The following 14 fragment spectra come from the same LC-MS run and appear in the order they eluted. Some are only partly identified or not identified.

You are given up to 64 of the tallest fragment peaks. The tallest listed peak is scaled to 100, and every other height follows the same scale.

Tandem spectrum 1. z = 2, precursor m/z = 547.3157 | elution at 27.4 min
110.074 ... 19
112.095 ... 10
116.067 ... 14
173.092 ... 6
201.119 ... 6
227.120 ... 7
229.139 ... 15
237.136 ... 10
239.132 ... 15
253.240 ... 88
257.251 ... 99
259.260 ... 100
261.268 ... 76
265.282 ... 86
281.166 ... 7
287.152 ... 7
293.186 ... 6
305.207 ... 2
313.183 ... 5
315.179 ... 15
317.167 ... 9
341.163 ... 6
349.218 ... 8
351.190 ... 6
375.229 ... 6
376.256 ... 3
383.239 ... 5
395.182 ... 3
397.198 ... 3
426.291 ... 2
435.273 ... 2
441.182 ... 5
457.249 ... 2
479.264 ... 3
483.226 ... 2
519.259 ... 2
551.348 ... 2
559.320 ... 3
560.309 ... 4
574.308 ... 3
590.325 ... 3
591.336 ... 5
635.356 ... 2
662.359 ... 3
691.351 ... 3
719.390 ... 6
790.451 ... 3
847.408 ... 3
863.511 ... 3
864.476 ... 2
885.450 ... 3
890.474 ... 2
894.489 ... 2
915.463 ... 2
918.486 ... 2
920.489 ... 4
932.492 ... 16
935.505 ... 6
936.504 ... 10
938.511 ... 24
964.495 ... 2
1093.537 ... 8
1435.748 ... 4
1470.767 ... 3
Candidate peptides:
#1 (tmtpro)-AQSAGVTR | good, 90%
Modifications: a TMTpro tag on the N-terminus; Molecular formula: C39[13C]7H81N13[15N]2O15; Share of listed intensity explained: 4%; Residues whose order the peaks leave open: A4-G5, V6-R8
Fragment matches: y(6)-NH3^2+ = 287.152, y(3) = 375.229, b(1) = 376.256, b(3)-NH3 = 574.308, y(6) = 590.325, b(3) = 591.336, b(5) = 719.390

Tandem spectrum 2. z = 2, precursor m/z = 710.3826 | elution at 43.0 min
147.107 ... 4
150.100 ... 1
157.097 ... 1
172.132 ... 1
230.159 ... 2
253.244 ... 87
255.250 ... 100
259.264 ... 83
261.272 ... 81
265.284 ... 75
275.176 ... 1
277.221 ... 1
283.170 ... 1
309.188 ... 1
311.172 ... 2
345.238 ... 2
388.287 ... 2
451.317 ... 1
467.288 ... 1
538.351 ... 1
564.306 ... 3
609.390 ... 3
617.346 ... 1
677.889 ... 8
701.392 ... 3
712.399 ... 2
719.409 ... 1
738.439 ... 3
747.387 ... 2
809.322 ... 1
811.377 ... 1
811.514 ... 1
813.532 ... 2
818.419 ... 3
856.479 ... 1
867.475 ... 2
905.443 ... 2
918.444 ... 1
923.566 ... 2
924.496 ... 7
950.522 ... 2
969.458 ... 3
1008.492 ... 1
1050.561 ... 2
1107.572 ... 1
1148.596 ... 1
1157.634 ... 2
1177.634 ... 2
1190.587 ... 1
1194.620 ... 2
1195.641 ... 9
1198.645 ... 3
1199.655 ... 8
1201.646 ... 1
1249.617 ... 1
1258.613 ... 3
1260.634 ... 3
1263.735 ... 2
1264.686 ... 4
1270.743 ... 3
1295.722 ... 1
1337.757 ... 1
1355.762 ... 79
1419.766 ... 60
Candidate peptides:
#1 (tmtpro)-TM(ox)EEASK(tmtpro) | good, 90%
Modifications: a TMTpro tag on the N-terminus, oxidation on M2 and a TMTpro tag on K7; Molecular formula: C47[13C]14H104N10[15N]4O21S; Share of listed intensity explained: 12%; Residues whose order the peaks leave open: T1-M2
Fragment matches: y(1) = 451.317, y(2) = 538.351, y(3) = 609.390, parent-H2O^2+ = 701.392, y(4) = 738.439, b(4)-CH4SO = 747.387, b(4) = 811.377, b(5)-CH4SO = 818.419, y(5) = 867.475, b(6) = 969.458, parent = 1419.766

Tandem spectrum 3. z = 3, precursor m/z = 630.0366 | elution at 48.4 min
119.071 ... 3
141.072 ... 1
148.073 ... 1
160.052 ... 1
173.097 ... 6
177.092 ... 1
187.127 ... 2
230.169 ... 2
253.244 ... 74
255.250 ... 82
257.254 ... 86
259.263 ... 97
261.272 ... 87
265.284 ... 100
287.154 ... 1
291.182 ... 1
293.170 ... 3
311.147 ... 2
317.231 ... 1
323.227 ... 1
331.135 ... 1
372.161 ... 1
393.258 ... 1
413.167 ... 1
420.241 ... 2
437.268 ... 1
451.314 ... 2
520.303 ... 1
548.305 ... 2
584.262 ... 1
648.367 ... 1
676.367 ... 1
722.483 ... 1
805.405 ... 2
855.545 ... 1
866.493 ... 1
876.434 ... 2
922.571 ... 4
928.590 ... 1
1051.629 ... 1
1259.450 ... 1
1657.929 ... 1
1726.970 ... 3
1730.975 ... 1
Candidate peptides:
#1 (tmtpro)-DQQEAEK(tmtpro)K(tmtpro) | good, 90%
Modifications: a TMTpro tag on the N-terminus, a TMTpro tag on K7 and a TMTpro tag on K8; Molecular formula: C63[13C]21H141N15[15N]6O26; Share of listed intensity explained: 2%; Residues whose order the peaks leave open: E6-K7
Fragment matches: b(1) = 420.241, y(1) = 451.314, a(2) = 520.303, b(2) = 548.305, a(3) = 648.367, b(3) = 676.367, b(4) = 805.405, b(5) = 876.434

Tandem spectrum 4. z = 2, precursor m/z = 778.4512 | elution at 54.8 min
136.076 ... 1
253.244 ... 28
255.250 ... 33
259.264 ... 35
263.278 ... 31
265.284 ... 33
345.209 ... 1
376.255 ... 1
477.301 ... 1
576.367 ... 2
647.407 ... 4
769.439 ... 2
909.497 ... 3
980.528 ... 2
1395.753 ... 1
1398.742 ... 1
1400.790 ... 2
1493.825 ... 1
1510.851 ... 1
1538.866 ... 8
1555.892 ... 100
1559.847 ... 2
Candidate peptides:
#1 (tmtpro)-ATVATENNK(tmtpro) | good, 90%
Modifications: a TMTpro tag on the N-terminus and a TMTpro tag on K9; Molecular formula: C54[13C]14H116N14[15N]4O22; Share of listed intensity explained: 39%; Residues whose order the peaks leave open: T5-K9
Fragment matches: b(1) = 376.255, b(2) = 477.301, b(3) = 576.367, b(4) = 647.407, parent-H2O^2+ = 769.439, y(5) = 909.497, y(6) = 980.528, parent = 1555.892

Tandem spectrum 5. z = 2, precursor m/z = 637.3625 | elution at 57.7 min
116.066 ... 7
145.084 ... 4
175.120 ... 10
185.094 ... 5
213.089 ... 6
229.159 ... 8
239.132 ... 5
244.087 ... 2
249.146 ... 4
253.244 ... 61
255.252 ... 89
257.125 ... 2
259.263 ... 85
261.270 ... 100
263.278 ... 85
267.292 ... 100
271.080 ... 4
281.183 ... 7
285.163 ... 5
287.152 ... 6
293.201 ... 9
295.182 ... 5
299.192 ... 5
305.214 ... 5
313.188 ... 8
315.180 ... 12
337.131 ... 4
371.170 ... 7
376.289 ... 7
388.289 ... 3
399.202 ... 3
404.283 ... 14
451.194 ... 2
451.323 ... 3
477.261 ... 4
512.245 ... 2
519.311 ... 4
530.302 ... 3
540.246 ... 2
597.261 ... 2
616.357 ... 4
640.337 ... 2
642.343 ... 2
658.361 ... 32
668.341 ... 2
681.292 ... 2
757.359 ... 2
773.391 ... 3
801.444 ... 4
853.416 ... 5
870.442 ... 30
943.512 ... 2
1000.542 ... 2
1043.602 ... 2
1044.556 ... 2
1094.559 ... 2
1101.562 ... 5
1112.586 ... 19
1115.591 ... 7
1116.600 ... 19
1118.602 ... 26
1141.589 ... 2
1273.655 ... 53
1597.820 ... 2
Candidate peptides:
#1 (tmtpro)-VPDQGAAGVR | good, 90%
Modifications: a TMTpro tag on the N-terminus; Molecular formula: C48[13C]7H93N15[15N]2O17; Share of listed intensity explained: 13%; Residues whose order the peaks leave open: none
Fragment matches: y(1) = 175.120, whole tag = 305.214, a(1) = 376.289, b(1) = 404.283, y(6) = 530.302, b(3) = 616.357, y(7) = 658.361, y(8) = 773.391, b(5) = 801.444, y(9)-NH3 = 853.416, y(9) = 870.442, b(7) = 943.512, b(8) = 1000.542

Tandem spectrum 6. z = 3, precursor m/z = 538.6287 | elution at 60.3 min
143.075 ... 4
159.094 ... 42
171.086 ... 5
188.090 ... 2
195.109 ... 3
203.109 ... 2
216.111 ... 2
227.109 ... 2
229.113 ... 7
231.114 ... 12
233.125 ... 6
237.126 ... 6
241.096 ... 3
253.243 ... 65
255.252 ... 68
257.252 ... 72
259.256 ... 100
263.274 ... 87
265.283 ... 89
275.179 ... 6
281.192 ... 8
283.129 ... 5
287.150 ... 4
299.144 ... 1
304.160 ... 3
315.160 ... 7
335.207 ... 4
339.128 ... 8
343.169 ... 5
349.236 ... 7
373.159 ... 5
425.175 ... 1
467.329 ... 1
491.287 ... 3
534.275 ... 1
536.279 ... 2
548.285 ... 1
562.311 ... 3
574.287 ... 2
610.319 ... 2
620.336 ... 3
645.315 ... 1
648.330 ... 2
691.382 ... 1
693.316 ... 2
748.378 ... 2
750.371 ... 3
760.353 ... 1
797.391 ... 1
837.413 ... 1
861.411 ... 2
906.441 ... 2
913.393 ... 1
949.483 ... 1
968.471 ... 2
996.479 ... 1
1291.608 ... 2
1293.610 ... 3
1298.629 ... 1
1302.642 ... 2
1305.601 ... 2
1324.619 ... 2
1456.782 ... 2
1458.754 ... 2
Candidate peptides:
#1 (tmtpro)-WEEK(tmtpro)EER | fair, 80%
Fragment matches: imm W = 159.094, y(2) = 304.160, b(1) = 491.287, b(2) = 620.336

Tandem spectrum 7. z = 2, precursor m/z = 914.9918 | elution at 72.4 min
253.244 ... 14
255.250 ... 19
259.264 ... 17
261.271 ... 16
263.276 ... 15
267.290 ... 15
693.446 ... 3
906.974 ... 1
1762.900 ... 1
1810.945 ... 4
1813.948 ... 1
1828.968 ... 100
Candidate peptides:
#1 (tmtpro)-TQQMNNDLEK(tmtpro) | tentative, 60%
Fragment matches: y(3) = 693.446, parent = 1828.968

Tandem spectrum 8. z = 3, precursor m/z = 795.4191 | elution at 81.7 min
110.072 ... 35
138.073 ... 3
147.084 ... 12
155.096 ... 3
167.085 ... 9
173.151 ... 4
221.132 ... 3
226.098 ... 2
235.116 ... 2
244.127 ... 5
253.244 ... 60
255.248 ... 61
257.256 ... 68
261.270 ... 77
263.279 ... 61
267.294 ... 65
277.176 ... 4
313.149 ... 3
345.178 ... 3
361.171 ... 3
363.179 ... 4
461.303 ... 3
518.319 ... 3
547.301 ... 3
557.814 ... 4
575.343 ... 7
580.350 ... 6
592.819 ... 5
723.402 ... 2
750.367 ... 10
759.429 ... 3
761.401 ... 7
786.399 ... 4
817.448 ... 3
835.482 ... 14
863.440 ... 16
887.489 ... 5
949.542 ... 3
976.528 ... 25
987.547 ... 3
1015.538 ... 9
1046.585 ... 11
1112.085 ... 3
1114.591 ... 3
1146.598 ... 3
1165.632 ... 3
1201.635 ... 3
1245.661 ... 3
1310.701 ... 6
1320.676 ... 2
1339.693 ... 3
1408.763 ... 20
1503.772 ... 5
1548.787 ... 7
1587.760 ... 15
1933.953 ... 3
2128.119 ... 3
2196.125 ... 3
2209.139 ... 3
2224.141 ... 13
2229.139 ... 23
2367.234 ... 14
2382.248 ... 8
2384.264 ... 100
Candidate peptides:
#1 (tmtpro)-DNTDIIPQHPNPSAEK(tmtpro) | good, 90%
Modifications: a TMTpro tag on the N-terminus and a TMTpro tag on K16; Molecular formula: C91[13C]14H168N24[15N]4O34; Share of listed intensity explained: 28%; Residues whose order the peaks leave open: D1-D4, P7-Q8, P12-E15
Fragment matches: imm H = 110.072, b(4) = 750.367, y(5) = 835.482, b(5) = 863.440, y(6) = 949.542, b(6) = 976.528, y(7) = 1046.585, y(8)-H2O = 1165.632, b(8) = 1201.635, b(9)-H2O = 1320.676, y(10) = 1408.763, b(15) = 1933.953, parent = 2384.264

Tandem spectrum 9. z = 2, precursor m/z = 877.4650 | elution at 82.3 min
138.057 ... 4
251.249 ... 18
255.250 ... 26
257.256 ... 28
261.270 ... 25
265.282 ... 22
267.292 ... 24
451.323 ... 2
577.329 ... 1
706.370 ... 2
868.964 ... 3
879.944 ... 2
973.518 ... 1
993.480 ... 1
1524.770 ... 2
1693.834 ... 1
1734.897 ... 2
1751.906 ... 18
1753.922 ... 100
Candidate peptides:
#1 (tmtpro)-NSAEGTEYFK(tmtpro) | good, 90%
Modifications: a TMTpro tag on the N-terminus and a TMTpro tag on K10; Molecular formula: C66[13C]14H122N14[15N]4O25; Share of listed intensity explained: 39%; Residues whose order the peaks leave open: N1-A3, G5-E7, Y8-F9
Fragment matches: y(1) = 451.323, b(3) = 577.329, b(4) = 706.370, parent-NH3^2+ = 868.964, y(5)-H2O = 973.518, b(7) = 993.480, parent = 1753.922

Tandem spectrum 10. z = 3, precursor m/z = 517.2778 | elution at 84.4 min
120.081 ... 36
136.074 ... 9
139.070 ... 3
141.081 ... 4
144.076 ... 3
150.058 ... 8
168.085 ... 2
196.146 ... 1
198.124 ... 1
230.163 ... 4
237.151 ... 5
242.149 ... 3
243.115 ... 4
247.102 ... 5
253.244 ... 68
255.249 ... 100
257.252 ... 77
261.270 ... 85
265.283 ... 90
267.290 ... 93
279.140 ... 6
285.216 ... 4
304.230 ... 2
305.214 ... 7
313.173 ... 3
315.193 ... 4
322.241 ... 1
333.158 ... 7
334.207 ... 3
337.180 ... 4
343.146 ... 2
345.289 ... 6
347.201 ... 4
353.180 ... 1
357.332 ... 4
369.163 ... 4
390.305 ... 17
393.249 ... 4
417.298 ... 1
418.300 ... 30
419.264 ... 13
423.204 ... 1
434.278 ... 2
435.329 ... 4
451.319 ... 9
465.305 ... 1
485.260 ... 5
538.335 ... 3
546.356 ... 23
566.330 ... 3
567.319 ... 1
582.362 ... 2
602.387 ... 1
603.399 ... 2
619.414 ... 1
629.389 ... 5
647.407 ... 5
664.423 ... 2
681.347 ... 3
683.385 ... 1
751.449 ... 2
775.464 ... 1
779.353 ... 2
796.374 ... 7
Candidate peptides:
#1 (tmtpro)-NFDDATMK(tmtpro) | good, 90%
Modifications: a TMTpro tag on the N-terminus and a TMTpro tag on K8; Molecular formula: C55[13C]14H110N12[15N]4O21S; Share of listed intensity explained: 10%; Residues whose order the peaks leave open: A5-T6
Fragment matches: imm F = 120.081, whole tag = 305.214, b(1) = 419.264, y(1) = 451.319, a(2) = 538.335, b(2) = 566.330, y(2) = 582.362, b(3) = 681.347, b(4)-NH3 = 779.353, b(4) = 796.374

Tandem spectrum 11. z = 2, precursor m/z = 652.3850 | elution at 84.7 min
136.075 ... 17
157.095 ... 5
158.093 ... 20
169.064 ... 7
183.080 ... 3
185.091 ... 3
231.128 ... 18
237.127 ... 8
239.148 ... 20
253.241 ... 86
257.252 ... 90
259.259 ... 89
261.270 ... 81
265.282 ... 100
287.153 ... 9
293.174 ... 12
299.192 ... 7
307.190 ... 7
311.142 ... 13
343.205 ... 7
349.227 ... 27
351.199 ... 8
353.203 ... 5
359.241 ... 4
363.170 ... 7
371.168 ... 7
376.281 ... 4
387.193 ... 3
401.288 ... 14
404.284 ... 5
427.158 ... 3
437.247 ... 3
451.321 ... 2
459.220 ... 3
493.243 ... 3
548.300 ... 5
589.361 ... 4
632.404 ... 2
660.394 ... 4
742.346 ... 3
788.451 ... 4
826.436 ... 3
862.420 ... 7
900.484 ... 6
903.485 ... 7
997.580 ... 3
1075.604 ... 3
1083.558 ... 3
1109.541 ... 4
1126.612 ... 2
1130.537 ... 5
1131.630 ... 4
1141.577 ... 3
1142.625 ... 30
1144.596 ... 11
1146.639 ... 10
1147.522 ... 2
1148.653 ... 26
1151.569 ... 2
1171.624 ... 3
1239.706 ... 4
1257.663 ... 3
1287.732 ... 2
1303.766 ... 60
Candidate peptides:
#1 (tmtpro)-VGQAQDILR | good, 90%
Modifications: a TMTpro tag on the N-terminus; Molecular formula: C50[13C]7H99N15[15N]2O17; Share of listed intensity explained: 14%; Protein match: Docking protein 1 (Dok1, G3I7U7); Residues whose order the peaks leave open: G2-Q3, I7-R9
Fragment matches: y(1)-NH3 = 158.093, a(1) = 376.281, y(3) = 401.288, b(1) = 404.284, b(3) = 589.361, a(4) = 632.404, b(4) = 660.394, b(5) = 788.451, y(7)-NH3 = 826.436, y(8) = 900.484, b(6) = 903.485, parent = 1303.766

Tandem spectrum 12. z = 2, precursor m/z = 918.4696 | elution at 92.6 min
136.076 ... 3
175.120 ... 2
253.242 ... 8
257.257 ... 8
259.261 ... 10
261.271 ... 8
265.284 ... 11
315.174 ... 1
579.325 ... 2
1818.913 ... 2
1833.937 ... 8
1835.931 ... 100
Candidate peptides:
#1 (tmtpro)-MYQTQVSDAGLYR | tentative, 60%
Fragment matches: imm Y = 136.076, y(1) = 175.120, y(5) = 579.325, parent = 1835.931

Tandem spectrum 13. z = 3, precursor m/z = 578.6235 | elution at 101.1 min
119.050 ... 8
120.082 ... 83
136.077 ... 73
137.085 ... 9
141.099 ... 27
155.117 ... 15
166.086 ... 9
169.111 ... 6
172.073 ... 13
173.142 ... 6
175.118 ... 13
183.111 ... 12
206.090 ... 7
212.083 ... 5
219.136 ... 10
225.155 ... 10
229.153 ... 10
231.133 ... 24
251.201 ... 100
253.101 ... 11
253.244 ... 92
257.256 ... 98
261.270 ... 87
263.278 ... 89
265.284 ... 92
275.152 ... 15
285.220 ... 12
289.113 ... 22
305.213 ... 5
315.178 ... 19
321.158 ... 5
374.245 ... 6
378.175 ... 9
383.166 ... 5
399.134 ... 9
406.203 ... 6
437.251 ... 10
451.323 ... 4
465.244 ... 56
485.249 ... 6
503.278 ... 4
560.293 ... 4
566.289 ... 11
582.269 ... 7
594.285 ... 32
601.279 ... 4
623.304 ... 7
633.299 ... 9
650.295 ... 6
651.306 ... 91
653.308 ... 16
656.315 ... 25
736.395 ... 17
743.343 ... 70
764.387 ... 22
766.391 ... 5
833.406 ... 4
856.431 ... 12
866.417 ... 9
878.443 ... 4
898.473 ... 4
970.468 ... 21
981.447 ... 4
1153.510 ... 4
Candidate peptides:
#1 (tmtpro)-C(cam)EGINISGNFYR | firm, 99%
Modifications: a TMTpro tag on the N-terminus and carbamidomethylation on C1; Molecular formula: C69[13C]7H117N19[15N]2O23S; Share of listed intensity explained: 39%; Protein match: Large ribosomal subunit protein uL13 (Rpl13a, A0A8C2MHF1); Residues whose order the peaks leave open: G8-N9, F10-Y11
Fragment matches: imm F = 120.082, imm Y = 136.077, y(1) = 175.118, whole tag = 305.213, y(2)-NH3 = 321.158, a(1) = 437.251, b(1) = 465.244, y(3) = 485.249, a(2) = 566.289, y(4)-NH3 = 582.269, b(2) = 594.285, a(3) = 623.304, b(3)-H2O = 633.299, b(3) = 651.306, y(5) = 656.315, a(4) = 736.395, y(6) = 743.343, b(4) = 764.387, y(7) = 856.431, y(8) = 970.468

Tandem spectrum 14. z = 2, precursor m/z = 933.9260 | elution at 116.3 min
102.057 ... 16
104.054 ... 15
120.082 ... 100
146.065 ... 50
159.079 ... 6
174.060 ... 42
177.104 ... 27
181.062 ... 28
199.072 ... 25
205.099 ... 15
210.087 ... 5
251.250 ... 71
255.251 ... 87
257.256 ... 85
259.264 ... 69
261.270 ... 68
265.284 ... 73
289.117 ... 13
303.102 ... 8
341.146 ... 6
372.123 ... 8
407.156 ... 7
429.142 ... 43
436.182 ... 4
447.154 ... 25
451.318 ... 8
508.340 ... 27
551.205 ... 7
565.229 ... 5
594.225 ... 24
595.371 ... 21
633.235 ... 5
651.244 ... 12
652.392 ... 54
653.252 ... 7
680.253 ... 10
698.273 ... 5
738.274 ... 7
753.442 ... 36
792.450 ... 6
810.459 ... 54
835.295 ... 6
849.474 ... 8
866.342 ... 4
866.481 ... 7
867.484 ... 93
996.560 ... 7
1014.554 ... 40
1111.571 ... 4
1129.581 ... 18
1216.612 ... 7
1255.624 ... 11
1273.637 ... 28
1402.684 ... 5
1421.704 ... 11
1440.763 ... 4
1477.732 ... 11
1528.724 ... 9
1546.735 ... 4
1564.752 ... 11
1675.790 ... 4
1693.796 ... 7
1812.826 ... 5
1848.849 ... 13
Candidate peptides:
#1 (ac)-MESGFGSDFGGTGSGK(tmtpro) | firm, 99%
Modifications: acetylation on the N-terminus and a TMTpro tag on K16; Molecular formula: C73[13C]7H120N18[15N]2O29S; Share of listed intensity explained: 57%; Protein match: Mitochondrial import inner membrane translocase subunit (Timm13, A0A3L7HHK7); Residues whose order the peaks leave open: none
Fragment matches: imm M = 104.054, imm F = 120.082, a(1) = 146.065, b(1) = 174.060, internal GF-CO = 177.104, internal GF = 205.099, b(2) = 303.102, b(3)-H2O = 372.123, internal FGSD = 407.156, b(4)-H2O = 429.142, b(4) = 447.154, y(1) = 451.318, y(2) = 508.340, b(5) = 594.225, y(3) = 595.371, b(6)-H2O = 633.235, b(6) = 651.244, y(4) = 652.392, b(7) = 738.274, y(5) = 753.442, y(6)-H2O = 792.450, y(6) = 810.459, b(8)-H2O = 835.295, y(7)-H2O = 849.474, y(7) = 867.484, y(8) = 1014.554, y(9)-H2O = 1111.571, y(9) = 1129.581, y(10) = 1216.612, y(11)-H2O = 1255.624, y(11) = 1273.637, y(12)-H2O = 1402.684, y(13) = 1477.732, y(14)-H2O = 1546.735, y(14) = 1564.752, y(15)-H2O = 1675.790, y(15) = 1693.796

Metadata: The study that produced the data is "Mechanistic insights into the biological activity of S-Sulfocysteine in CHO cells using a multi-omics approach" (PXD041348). Species sampled: Cricetulus griseus. Cell pellets lysed in RIPA, reduced/alkylated, on-bead trypsin digestion (KingFisher), TMTpro 16plex labeling, mixed, high-pH reversed-phase fractionation; nanoLC on Aurora C18 column with timsTOF Pro in DDA-PASEF positive mode. Sample conditions: run type: fraction series; strain: CHO-K1 GS; material: cells; extract: tryptic peptides, high pH reversed-phase fraction; fraction: fraction 2. Proteins were digested with trypsin. MS instrument: timsTOF Pro.